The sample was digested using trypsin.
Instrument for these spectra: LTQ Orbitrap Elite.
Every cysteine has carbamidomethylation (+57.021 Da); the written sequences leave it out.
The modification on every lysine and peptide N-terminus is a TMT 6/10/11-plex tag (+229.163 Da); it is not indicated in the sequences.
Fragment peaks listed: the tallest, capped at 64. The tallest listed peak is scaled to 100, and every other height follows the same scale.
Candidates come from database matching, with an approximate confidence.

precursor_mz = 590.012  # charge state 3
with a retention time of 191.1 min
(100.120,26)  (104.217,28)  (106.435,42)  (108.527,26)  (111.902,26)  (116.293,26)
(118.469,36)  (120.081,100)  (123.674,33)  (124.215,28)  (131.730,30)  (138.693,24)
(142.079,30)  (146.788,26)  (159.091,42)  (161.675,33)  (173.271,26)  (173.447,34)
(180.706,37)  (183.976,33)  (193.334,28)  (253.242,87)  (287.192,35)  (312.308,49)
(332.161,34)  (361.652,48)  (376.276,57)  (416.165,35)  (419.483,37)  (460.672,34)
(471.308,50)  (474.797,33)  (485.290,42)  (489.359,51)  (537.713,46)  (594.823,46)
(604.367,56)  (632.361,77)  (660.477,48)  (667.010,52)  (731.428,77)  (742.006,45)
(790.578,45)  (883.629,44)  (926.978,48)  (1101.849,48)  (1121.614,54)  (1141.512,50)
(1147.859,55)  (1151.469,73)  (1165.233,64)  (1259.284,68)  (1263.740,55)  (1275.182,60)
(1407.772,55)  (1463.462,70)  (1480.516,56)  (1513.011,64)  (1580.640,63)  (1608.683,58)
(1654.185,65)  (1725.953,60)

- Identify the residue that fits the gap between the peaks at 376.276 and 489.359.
  gap=113.083; residue=leucine or isoleucine (L/I); residue mass=113.084

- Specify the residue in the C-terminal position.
  Lysine [K].

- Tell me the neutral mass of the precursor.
  1767.014 Da = 3 × (m/z − 1.00728).

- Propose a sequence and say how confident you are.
  GPTFVWTFNLK
How sure: very strong, 99%

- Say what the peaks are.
  120.081: imm(F), 731.428: b5, 632.361: b4, 376.276: y1, 604.367: a4, 489.359: y2, 159.091: imm(W), 485.290: b3, 287.192: b1

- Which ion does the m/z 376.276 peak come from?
  Ion y1 is the peak at m/z 376.276: the last residue (K), charge 1+.